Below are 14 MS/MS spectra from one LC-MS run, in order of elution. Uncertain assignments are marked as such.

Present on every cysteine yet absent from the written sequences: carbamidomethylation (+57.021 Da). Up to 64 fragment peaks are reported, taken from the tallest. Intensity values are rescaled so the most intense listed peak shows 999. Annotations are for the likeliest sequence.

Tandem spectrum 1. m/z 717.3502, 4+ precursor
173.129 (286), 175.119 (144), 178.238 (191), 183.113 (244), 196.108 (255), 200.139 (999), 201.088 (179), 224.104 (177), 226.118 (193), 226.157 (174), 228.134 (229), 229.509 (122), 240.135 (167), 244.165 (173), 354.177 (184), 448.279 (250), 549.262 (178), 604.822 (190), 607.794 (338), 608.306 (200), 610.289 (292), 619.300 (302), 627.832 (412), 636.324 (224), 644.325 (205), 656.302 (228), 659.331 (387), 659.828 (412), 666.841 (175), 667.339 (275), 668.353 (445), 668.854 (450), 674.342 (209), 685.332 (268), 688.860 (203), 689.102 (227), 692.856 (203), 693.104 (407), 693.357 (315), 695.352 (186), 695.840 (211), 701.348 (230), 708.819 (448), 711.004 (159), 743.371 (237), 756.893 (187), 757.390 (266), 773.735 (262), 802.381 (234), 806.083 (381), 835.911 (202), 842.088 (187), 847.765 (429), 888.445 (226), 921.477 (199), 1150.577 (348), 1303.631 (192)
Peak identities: 448.279 (y4), 921.477 (y8), 1150.577 (y10), 644.325 (y11++), 756.893 (y13++), 835.911 (y15++), 228.134 (b2), 354.177 (b4-H3PO4), 200.139 (a2), 692.856 (parent-H3PO4++++), 693.104 (parent-H3PO4++++ 13C), 693.357 (parent-H3PO4++++ 13C2), 757.390 (y13++ 13C)
Match: NLGS(+79.97)PPKSPTHASPQHTQTEKDSTLK
Probability: 0.65
Runners-up: NLGSPPKS(+79.97)PTHASPQHTQTEKDSTLK, probability 0.15; anything else, probability 0.20
Protein: Bridge-like lipid transfer protein family member 3B (Bltp3b, A2RSJ4)
Neutral mass: 2865.372 Da

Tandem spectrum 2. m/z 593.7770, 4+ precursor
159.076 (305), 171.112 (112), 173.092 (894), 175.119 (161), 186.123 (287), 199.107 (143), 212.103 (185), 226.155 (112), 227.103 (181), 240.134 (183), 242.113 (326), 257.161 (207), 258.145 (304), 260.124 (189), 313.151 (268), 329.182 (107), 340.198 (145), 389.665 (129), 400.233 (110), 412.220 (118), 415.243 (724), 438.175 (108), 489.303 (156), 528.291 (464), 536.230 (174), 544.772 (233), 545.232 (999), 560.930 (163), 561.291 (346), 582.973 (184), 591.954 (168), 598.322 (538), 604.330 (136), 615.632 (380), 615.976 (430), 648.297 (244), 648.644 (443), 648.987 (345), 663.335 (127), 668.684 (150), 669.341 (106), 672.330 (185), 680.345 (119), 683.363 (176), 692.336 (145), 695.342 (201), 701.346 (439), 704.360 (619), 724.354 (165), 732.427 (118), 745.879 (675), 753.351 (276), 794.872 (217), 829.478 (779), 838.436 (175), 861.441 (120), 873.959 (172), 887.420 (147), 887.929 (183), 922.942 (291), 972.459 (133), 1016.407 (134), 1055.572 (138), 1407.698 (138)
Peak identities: 489.303 (y4), 604.330 (y5), 732.427 (y6), 829.478 (y7), 415.243 (y7++), 1055.572 (y9), 528.291 (y9++), 753.351 (y13++), 173.092 (b2), 260.124 (b3), 598.322 (y11-H3PO4++), 704.360 (y13-H3PO4++), 794.872 (y14-H3PO4++), 887.420 (y16-H3PO4++), 922.942 (y17-H3PO4++), 242.113 (b3-H2O), 313.151 (b4-H2O), 412.220 (b5-H2O), 159.076 (internal-AS), 171.112 (internal-AV), 186.123 (internal-GK), 199.107 (internal-PE-CO), 226.155 (internal-PK), 227.103 (internal-PE), 240.134 (internal-SAV-H2O), 257.161 (internal-AGK), 258.145 (internal-SAV), 329.182 (internal-ASAV), 438.175 (internal-AGKT(+79.97)), 887.929 (y16-H3PO4++ 13C)
Match: TASAVAGKT(+79.97)PDAS(+79.97)PEPKDQTLK
Probability: 0.99
Protein: 26S proteasome non-ATPase regulatory subunit 1 (Psmd1, Q3TXS7)
Neutral mass: 2371.079 Da

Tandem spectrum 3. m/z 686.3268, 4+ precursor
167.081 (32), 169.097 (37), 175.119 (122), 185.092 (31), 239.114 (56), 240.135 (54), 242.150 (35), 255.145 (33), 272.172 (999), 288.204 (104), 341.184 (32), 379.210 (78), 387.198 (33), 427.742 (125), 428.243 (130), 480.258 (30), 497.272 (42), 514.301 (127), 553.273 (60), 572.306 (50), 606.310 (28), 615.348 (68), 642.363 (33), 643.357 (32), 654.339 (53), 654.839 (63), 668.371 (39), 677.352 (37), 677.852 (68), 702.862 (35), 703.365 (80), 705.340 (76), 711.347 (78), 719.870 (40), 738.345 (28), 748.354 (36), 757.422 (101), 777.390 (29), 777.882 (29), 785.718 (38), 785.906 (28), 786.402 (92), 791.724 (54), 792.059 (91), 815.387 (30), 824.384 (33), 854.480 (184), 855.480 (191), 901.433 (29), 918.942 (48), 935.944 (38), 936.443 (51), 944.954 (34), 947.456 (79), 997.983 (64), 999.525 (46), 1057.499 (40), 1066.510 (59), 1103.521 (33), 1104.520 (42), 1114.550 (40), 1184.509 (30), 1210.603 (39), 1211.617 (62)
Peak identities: 175.119 (y1), 272.172 (y2), 387.198 (y3), 643.357 (y5), 1103.521 (y20++), 242.150 (b2), 379.210 (b3), 480.258 (b4), 824.384 (b23+++), 255.145 (y2-NH3), 901.433 (b18-H3PO4++), 944.954 (b19-H3PO4++), 341.184 (internal-KDP)
Match: LQHTGPADDGATRS(+79.97)PSIDSIQKDPR
Probability: 0.60
Runners-up: LQHTGPADDGATRSPS(+79.97)IDSIQKDPR, probability 0.20; LQHTGPADDGAT(+79.97)RSPSIDSIQKDPR, probability 0.05; anything else, probability 0.15
Protein: Plakophilin-4 (Pkp4, Q68FH0)
Neutral mass: 2741.278 Da

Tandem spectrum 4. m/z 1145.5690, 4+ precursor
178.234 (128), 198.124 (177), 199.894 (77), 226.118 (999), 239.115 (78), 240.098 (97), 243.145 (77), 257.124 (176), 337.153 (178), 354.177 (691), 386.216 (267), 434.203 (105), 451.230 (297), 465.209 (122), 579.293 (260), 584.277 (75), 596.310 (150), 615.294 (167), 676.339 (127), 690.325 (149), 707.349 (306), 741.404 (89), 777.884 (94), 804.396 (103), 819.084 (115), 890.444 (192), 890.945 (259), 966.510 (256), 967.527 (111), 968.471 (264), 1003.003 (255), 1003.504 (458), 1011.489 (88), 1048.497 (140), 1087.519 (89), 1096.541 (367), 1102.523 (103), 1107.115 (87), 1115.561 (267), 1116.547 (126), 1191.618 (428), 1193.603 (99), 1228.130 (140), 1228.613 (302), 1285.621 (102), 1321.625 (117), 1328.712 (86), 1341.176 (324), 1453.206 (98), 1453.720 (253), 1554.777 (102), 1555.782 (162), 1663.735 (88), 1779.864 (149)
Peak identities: 386.216 (y4), 243.145 (y5++), 741.404 (y7), 966.510 (y9), 1191.618 (y11), 596.310 (y11++), 1554.777 (y14), 777.884 (y14++), 1779.864 (y16), 890.444 (y16++), 1003.003 (y18++), 1115.561 (y20++), 1228.130 (y22++), 819.084 (y22+++), 1453.206 (y26++), 615.294 (b5), 968.471 (b8), 1321.625 (b11), 1048.497 (b9-NH3), 354.177 (internal-QQP), 451.230 (internal-PQQP), 676.339 (internal-PQQPQP), 707.349 (internal-PQQPQQ), 890.945 (y16++ 13C), 1003.504 (y18++ 13C), 1555.782 (y14 13C)
Match: VMQQQPQQPQQPQQPQPQPQPQPQPQPEHPQPQQQVPGGR
Probability: 0.90
Protein: Exonuclease 3'-5' domain-containing protein 2 (Exd2, Q8VEG4)
Neutral mass: 4578.247 Da

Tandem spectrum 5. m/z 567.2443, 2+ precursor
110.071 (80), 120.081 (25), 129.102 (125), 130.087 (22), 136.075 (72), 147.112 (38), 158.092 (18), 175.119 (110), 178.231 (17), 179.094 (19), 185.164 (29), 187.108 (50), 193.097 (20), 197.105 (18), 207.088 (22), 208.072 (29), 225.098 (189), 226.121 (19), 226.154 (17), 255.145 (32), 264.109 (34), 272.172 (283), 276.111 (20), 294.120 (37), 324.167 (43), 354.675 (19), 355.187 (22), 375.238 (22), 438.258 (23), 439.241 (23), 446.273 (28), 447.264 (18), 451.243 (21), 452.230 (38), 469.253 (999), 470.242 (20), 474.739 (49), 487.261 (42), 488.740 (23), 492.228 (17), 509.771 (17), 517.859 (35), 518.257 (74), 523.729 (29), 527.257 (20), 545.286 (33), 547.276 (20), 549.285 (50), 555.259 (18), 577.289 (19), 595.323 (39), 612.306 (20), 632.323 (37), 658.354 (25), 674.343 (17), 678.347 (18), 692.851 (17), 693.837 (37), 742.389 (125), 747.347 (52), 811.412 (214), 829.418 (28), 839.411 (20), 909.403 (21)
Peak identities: 175.119 (y1), 375.238 (y3), 595.323 (y5), 742.389 (y6), 909.403 (y7), 523.729 (y8++), 225.098 (b2), 158.092 (y1-NH3), 811.412 (y7-H3PO4), 474.739 (y8-H3PO4++), 207.088 (b2-H2O), 294.120 (b3-H3PO4), 197.105 (a2), 518.257 (parent-H3PO4++), 110.071 (imm H), 120.081 (imm F), 136.075 (imm Y)
Match: SHS(+79.97)FGYSIR
Probability: 0.99
Protein: Tpd52l1 protein (Tpd52l1, B2RUC1)
Neutral mass: 1132.474 Da

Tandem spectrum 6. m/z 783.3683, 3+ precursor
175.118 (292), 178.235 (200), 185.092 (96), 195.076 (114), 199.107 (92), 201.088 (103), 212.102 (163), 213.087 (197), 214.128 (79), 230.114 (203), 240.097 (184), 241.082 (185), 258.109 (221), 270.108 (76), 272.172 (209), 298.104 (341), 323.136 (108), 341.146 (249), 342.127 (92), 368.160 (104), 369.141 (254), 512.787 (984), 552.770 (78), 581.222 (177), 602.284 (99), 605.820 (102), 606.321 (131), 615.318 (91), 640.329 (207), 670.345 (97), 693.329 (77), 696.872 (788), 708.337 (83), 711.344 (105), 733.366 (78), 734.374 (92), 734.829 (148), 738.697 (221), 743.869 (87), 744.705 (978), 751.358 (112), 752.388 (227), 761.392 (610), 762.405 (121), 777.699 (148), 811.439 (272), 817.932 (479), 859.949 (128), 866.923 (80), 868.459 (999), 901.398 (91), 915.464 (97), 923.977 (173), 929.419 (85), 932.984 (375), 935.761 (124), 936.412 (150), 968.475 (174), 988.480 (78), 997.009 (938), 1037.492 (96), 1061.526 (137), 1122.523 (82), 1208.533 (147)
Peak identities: 175.118 (y1), 615.318 (y5), 811.439 (y7), 512.787 (y9++), 605.820 (y11++), 866.923 (y15++), 258.109 (b2), 640.329 (y12-H3PO4++), 696.872 (y13-H3PO4++), 761.392 (y14-H3PO4++), 817.932 (y15-H3PO4++), 868.459 (y16-H3PO4++), 932.984 (y17-H3PO4++), 997.009 (y19-H3PO4++), 1037.492 (y19-NH3++), 1061.526 (y20-H3PO4++), 240.097 (b2-H2O), 241.082 (b2-NH3), 298.104 (b3-NH3), 368.160 (b4-H2O), 369.141 (b4-NH3), 711.344 (b7-H2O), 230.114 (a2), 777.699 (parent-NH3+++), 201.088 (internal-AE), 214.128 (internal-GR), 606.321 (y11++ 13C)
Match: QEGAETLELS(+79.97)ADGRPVTTHTR
Probability: 0.99
Protein: Vesicular glutamate transporter 1 (Slc17a7, Q3TXX4)
Neutral mass: 2347.083 Da

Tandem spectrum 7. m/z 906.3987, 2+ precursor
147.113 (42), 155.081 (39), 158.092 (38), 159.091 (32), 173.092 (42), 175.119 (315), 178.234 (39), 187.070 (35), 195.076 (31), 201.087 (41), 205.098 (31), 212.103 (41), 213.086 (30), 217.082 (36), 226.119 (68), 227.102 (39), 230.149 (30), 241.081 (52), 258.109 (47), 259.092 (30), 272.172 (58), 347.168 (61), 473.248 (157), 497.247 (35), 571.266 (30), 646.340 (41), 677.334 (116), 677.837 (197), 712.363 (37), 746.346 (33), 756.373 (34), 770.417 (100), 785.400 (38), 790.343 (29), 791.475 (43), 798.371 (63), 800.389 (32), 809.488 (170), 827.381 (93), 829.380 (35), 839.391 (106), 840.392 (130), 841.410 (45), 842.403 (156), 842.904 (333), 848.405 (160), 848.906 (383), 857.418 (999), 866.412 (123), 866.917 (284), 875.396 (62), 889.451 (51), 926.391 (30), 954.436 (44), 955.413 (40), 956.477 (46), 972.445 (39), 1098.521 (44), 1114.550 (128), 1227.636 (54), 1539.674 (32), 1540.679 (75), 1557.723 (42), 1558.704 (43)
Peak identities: 175.119 (y1), 347.168 (y3), 646.340 (y5), 857.418 (y7), 972.445 (y8), 677.334 (y11++), 205.098 (b2), 158.092 (y1-NH3), 840.392 (y7-NH3), 955.413 (y8-NH3), 954.436 (b9-H3PO4), 1539.674 (b14-H3PO4), 497.247 (internal-PQRD), 159.091 (imm W)
Match: FGSS(+79.97)PQRDPNWIGDR
Probability: 0.70
Runners-up: FGS(+79.97)SPQRDPNWIGDR, probability 0.25
Protein: Protein CASC3 (Casc3, Q8K3W3)
Neutral mass: 1810.783 Da

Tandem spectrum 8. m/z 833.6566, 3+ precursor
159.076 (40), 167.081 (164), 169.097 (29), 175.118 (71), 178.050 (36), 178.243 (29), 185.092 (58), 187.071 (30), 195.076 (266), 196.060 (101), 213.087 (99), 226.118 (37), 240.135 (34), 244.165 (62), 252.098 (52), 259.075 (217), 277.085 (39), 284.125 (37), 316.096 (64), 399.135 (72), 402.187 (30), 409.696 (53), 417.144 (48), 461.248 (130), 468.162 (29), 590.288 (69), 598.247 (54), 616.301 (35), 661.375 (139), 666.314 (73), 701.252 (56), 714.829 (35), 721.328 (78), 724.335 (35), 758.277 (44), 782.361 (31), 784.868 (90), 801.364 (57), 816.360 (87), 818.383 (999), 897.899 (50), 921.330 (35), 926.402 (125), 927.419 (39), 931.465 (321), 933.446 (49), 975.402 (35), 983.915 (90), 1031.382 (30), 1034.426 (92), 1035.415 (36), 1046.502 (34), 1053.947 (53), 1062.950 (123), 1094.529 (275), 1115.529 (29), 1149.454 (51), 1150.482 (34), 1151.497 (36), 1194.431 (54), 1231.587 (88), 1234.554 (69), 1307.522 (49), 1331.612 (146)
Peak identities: 175.118 (y1), 461.248 (y4), 590.288 (y5), 721.328 (y6), 818.383 (y7), 409.696 (y7++), 931.465 (y8), 1094.529 (y9), 1231.587 (y10), 616.301 (y10++), 724.335 (y12++), 277.085 (b2), 816.360 (y14-H3PO4++), 897.899 (y15-H3PO4++), 926.402 (y16-H3PO4++), 983.915 (y17-H3PO4++), 1062.950 (y19-H3PO4++), 213.087 (b2-CH4SO), 259.075 (b2-H2O), 316.096 (b3-H2O), 417.144 (b4-H2O), 159.076 (internal-GT), 187.071 (internal-EG)
Match: EM(+15.99)GTDGYS(+79.97)DSEHYLPMEGQTR
Probability: 0.95
Neutral mass: 2497.948 Da

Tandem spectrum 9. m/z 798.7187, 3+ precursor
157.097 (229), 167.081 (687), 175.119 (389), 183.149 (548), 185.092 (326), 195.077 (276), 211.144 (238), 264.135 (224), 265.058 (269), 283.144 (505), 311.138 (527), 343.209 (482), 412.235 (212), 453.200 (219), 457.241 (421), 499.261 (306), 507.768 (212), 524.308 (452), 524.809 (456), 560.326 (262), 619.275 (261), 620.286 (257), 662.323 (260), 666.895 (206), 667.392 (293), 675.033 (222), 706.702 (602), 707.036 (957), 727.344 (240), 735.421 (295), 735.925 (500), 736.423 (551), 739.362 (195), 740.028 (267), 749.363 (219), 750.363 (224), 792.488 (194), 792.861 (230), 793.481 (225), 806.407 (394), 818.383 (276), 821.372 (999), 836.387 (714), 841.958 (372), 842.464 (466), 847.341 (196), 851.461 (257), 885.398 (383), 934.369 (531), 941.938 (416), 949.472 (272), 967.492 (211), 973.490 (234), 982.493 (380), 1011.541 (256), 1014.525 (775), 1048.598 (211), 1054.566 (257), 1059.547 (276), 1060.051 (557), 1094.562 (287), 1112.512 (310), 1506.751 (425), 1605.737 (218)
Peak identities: 175.119 (y1), 343.209 (y3), 847.341 (y7), 934.369 (y8), 1112.512 (y20++), 662.323 (b7), 412.235 (y4-H3PO4), 499.261 (y5-H3PO4), 749.363 (y7-H3PO4), 836.387 (y8-H3PO4), 949.472 (y9-H3PO4), 1506.751 (y14-H3PO4)
Match: GLYPGSSKPSPIYISSYSS(+79.97)PAR
Probability: 0.80
Runners-up: GLYPGSSKPSPIYISSYS(+79.97)SPAR, probability 0.05
Protein: Plakophilin-4 (Pkp4, Q68FH0)
Neutral mass: 2393.134 Da

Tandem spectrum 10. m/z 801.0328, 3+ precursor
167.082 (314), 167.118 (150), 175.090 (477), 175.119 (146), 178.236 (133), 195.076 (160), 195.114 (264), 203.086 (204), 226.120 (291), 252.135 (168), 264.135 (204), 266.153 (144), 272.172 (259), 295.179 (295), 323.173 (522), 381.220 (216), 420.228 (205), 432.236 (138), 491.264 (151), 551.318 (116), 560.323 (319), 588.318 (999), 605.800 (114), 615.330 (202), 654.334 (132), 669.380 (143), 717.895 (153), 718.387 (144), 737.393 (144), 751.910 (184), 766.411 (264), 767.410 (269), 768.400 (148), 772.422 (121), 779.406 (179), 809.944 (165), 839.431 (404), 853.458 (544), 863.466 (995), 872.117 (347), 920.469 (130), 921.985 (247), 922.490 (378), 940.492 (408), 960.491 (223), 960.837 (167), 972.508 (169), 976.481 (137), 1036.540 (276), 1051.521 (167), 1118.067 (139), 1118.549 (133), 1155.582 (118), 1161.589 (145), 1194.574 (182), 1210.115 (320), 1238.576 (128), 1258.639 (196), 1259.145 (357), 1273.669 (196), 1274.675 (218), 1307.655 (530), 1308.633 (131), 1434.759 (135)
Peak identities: 381.220 (y3), 551.318 (y5), 766.411 (y7), 863.466 (y8), 432.236 (y8++), 203.086 (b2), 175.090 (a2)
Match: AMFDYDKSKDS(+79.97)GLPSQGLSFK
Probability: 0.45
Runners-up: AMFDY(+79.97)DKSKDSGLPSQGLSFK, probability 0.25; AMFDYDKS(+79.97)KDSGLPSQGLSFK, probability 0.20
Protein: Disks large homolog 2 (Dlg2, Q91XM9)
Neutral mass: 2400.077 Da

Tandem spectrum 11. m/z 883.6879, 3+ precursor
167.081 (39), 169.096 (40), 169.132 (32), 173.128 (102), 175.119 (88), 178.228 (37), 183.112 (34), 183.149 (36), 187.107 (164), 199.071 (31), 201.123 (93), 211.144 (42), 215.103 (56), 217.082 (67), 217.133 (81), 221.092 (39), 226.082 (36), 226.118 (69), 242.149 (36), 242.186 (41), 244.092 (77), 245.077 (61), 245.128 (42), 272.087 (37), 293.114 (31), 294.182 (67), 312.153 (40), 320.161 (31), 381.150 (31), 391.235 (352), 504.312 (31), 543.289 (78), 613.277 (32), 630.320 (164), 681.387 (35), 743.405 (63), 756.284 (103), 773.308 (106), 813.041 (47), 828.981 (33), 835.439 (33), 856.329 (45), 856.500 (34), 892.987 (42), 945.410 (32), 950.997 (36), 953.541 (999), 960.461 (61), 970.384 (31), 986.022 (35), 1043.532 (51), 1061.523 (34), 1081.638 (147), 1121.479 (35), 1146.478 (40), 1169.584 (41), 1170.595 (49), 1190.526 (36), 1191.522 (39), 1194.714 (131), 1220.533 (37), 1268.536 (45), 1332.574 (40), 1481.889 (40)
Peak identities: 294.182 (y2), 391.235 (y3), 504.312 (y4), 221.092 (b2), 320.161 (b3), 856.329 (b7), 970.384 (b8), 1190.526 (y10-H3PO4), 1191.522 (y10-H3PO4 13C)
Match: YGVYEDENYEVES(+79.97)DDEEIPFK
Probability: 0.70
Runners-up: YGVYEDENY(+79.97)EVESDDEEIPFK, probability 0.20
Protein: RING finger protein 113A (Rnf113a2, Q9D7A3)
Neutral mass: 2648.042 Da

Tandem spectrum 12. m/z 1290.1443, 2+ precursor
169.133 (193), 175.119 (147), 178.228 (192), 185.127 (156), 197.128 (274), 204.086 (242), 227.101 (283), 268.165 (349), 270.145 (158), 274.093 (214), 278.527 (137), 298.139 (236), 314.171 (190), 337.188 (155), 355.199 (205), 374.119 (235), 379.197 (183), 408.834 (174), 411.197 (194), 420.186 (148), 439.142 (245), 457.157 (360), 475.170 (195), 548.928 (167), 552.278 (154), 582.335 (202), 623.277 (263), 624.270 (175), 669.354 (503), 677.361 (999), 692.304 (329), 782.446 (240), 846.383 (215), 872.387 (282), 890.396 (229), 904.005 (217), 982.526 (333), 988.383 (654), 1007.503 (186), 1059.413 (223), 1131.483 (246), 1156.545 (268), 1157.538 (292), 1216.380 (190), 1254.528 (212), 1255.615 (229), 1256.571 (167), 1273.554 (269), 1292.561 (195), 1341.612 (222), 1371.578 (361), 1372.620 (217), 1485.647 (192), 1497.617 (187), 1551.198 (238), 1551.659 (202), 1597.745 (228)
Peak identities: 411.197 (y4), 623.277 (y6), 988.383 (y9), 1059.413 (y10), 1371.578 (y14), 1597.745 (y16), 185.127 (b2), 314.171 (b3), 982.526 (b10), 692.304 (y7-H3PO4), 890.396 (y9-H3PO4), 1254.528 (y13-H2O), 268.165 (internal-PVA), 270.145 (internal-APT), 298.139 (internal-AEP), 355.199 (internal-PVAS)
Match: LAEPVASSQVLIVAAAAPTS(+79.97)PDHSPA
Probability: 0.85
Runners-up: anything else, probability 0.15
Protein: Voltage-dependent calcium channel beta subunit-associated regulatory protein (Cbarp, Q66L44)
Neutral mass: 2578.274 Da

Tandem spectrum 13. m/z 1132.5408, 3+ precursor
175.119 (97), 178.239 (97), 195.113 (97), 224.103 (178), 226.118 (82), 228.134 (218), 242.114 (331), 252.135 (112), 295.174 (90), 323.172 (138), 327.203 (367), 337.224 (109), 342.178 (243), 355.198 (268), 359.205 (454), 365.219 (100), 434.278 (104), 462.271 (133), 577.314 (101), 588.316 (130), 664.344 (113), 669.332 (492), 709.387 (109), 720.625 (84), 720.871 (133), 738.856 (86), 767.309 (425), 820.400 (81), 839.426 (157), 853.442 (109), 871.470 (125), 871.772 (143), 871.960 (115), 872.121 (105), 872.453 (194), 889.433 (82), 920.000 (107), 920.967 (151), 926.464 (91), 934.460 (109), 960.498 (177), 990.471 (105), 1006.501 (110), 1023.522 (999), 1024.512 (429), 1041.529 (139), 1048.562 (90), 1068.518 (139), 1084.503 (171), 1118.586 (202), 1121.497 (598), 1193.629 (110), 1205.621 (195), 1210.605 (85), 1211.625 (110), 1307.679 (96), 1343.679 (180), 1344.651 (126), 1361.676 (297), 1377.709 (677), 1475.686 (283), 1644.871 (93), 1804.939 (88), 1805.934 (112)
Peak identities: 175.119 (y1), 359.205 (y3), 767.309 (y7), 1121.497 (y11), 1475.686 (y15), 228.134 (b2), 342.178 (b3), 934.460 (b9), 1118.586 (b11), 1205.621 (b12), 669.332 (y7-H3PO4), 839.426 (y9-H3PO4), 926.464 (y10-H3PO4), 1023.522 (y11-H3PO4), 1193.629 (y13-H3PO4), 1377.709 (y15-H3PO4), 1644.871 (y18-H3PO4), 871.470 (y19-H3PO4++), 920.000 (y20-H3PO4++), 1361.676 (b14-H3PO4), 960.498 (b20-H3PO4++), 195.113 (internal-PP), 224.103 (internal-PSG-H2O), 242.114 (internal-PSG), 252.135 (internal-PPG), 355.198 (internal-GLPS), 365.219 (internal-PPGL), 462.271 (internal-PPPGL)
Match: LNNLSPASHLASSS(+79.97)PPPGLPSGLPSGLPSGS(+79.97)PSR
Probability: 0.65
Runners-up: LNNLSPASHLASS(+79.97)SPPPGLPSGLPSGLPSGS(+79.97)PSR, probability 0.15; LNNLSPASHLASSS(+79.97)PPPGLPSGLPSGLPS(+79.97)GSPSR, probability 0.10
Protein: SRC kinase signaling inhibitor 1 (Srcin1, Q9QWI6)
Neutral mass: 3394.601 Da

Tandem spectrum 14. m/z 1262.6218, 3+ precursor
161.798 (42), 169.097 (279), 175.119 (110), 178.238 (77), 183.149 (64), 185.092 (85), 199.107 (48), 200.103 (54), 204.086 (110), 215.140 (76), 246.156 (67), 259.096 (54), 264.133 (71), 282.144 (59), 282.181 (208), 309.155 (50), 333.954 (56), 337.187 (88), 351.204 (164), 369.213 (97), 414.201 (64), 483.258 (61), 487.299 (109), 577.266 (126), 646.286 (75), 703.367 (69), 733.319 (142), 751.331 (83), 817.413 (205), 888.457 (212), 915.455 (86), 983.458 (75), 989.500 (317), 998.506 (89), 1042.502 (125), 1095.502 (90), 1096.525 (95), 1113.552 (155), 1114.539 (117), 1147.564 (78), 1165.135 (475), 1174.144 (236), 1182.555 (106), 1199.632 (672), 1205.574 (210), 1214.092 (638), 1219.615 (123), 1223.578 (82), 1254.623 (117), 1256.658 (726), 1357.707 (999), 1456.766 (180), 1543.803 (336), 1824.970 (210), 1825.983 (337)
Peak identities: 175.119 (y1), 246.156 (y2), 487.299 (y4), 703.367 (y6), 817.413 (y7), 888.457 (y8), 989.500 (y9), 1199.632 (y11), 1256.658 (y12), 1357.707 (y13), 1456.766 (y14), 1543.803 (y15), 1824.970 (y18), 185.092 (b2-H2O), 414.201 (b5-H2O), 577.266 (b6-H2O), 751.331 (b8-H3PO4), 169.097 (internal-PA), 200.103 (internal-QA), 215.140 (internal-TL), 282.181 (internal-PAL), 369.213 (internal-PALS), 1825.983 (y18 13C)
Match: TTAGTYSS(+79.97)PPPASYSTLQAPALSVTGPITANSEQIAR
Probability: 0.40
Runners-up: TTAGTYSSPPPAS(+79.97)YSTLQAPALSVTGPITANSEQIAR, probability 0.05; TTAGTYS(+79.97)SPPPASYSTLQAPALSVTGPITANSEQIAR, probability 0.05; TTAGT(+79.97)YSSPPPASYSTLQAPALSVTGPITANSEQIAR, probability 0.05; anything else, probability 0.45
Neutral mass: 3784.844 Da

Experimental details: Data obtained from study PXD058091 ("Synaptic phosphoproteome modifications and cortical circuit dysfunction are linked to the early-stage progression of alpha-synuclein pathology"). Sample organism: Mus musculus. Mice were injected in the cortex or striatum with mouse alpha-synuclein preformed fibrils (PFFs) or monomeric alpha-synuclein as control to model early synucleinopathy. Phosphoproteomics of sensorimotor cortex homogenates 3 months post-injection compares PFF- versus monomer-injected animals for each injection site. Conditions of this sample: strain: C57; material: sensorimotor cortex homogenate; treatment: alpha-synuclein preformed fibrils; time: 3 months post-injection; extract: phosphopeptide enrichment (PolyMAC). Proteolysis was carried out with trypsin. The peptide ions were fragmented by HCD; the mass spectrometer was Orbitrap Fusion Lumos.